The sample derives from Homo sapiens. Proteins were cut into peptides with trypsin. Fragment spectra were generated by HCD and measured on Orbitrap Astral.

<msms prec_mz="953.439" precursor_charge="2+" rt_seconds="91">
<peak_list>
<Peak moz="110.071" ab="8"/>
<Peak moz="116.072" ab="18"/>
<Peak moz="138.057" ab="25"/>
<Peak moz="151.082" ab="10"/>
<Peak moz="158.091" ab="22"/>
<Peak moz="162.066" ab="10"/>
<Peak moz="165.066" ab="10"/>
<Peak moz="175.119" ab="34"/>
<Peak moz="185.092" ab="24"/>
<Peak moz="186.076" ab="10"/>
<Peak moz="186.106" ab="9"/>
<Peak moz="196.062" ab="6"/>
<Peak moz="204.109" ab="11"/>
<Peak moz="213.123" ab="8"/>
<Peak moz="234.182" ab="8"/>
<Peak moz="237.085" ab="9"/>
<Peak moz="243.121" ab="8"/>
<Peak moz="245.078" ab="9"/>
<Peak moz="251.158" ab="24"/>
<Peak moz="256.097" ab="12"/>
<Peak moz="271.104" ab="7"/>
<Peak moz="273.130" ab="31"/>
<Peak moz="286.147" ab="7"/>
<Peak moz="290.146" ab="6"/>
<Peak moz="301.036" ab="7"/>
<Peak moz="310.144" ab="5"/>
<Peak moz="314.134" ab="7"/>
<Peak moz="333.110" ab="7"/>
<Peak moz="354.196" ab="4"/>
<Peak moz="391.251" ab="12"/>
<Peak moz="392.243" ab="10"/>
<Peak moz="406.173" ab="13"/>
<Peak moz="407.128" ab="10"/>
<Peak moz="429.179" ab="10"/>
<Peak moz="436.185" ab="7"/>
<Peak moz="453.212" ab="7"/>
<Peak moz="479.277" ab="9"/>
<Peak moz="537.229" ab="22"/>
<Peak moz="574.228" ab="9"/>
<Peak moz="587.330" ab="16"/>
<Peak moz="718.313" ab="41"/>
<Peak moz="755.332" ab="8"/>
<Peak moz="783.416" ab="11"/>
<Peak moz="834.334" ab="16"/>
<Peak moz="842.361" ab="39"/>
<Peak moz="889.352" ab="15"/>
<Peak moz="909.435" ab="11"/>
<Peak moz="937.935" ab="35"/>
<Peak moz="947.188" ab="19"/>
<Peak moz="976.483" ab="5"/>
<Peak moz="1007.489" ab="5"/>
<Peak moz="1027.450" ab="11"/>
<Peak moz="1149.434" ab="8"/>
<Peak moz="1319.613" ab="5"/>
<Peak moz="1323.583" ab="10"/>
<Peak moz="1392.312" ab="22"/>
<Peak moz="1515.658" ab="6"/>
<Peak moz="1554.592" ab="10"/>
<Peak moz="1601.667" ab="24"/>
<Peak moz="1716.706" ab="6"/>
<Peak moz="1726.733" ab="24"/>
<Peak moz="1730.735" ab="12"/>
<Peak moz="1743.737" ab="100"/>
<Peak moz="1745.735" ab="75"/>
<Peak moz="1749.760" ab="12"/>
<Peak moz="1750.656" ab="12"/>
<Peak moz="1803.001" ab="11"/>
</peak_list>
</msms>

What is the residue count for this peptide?
A total of 15 residues.

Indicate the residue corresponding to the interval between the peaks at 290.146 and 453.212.
Delta = 163.066; match: tyrosine (Y) (residue mass 163.063).

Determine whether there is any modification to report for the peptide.
Yes, record a TMTpro tag on the N-terminus.

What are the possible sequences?
[TMTpro]-SSSPSEQGSNSTYDR 0.99

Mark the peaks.
y1-NH3 = 158.091, y1 = 175.119, y2 = 290.146, b1 = 392.243, y3-NH3 = 436.185, y3 = 453.212, b2 = 479.277, y4-NH3 = 537.229, y6 = 755.332, y7 = 842.361, b7 = 1007.489, y9 = 1027.450

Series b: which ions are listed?
b1, b2 and b7.

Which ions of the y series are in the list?
y1, y2, y3, y6, y7 and y9.

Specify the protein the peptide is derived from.
Discoidin domain-containing receptor 2 (DDR2, Q16832), residues 459 to 473.